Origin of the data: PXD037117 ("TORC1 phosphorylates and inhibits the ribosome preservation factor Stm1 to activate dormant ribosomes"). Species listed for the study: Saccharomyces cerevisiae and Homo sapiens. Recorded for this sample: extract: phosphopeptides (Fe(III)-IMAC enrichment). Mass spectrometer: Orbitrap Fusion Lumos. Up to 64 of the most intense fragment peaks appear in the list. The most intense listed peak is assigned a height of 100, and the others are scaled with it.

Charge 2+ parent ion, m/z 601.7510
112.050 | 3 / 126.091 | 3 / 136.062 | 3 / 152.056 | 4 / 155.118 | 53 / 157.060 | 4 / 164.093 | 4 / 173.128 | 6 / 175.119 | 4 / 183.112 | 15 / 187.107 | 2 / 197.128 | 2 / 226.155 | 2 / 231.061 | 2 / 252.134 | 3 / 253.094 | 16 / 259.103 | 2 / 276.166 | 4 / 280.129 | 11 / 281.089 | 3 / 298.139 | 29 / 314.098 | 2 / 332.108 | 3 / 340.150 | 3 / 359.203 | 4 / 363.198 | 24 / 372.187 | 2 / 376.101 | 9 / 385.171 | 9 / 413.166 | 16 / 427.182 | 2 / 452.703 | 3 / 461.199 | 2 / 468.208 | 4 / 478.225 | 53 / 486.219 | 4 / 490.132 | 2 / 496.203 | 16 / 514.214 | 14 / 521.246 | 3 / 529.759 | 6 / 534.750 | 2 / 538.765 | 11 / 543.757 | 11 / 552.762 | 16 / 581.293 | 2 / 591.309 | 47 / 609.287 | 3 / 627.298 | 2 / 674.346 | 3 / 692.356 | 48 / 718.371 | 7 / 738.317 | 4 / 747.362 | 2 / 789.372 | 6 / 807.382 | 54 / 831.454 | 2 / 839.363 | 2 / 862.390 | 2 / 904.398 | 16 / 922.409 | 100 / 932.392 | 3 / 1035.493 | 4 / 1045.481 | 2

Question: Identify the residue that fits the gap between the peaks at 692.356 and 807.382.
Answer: Measured gap 115.026 versus residue mass 115.027: a match to aspartate (D).

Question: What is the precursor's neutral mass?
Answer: Take the m/z, subtract 1.00728, multiply what remains by 2, and you get 1201.487 Da.

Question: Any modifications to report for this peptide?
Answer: Yes. Present: phosphorylation on S1.

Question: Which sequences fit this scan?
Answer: S[Phospho]IDDTIDSTR (near certain)

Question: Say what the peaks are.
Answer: y1 175.119 | y2 276.166 | y3 363.198 | y4 478.225 | y5 591.309 | y6 692.356 | y7 807.382 | y8 922.409 | y9 1035.493 | b2 281.089 | y4-NH3 461.199 | y6-H2O 674.346 | y7-H2O 789.372 | y8-H2O 904.398 | y8-H2O^2 452.703 | b2-H3PO4 183.112 | b3-H3PO4 298.139 | b4-H3PO4 413.166 | b5-H3PO4 514.214 | b6-H3PO4 627.298 | a2 253.094 | p-H3PO4^2 552.762 | DD internal 231.061 | DDT-H2O internal 314.098 | DDT internal 332.108

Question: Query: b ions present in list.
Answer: b2.

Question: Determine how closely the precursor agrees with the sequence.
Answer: Using the theoretical m/z of 601.7505, one obtains an error of +0.9 ppm.

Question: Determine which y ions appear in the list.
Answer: y1, y2, y3, y4, y5, y6, y7, y8 and y9.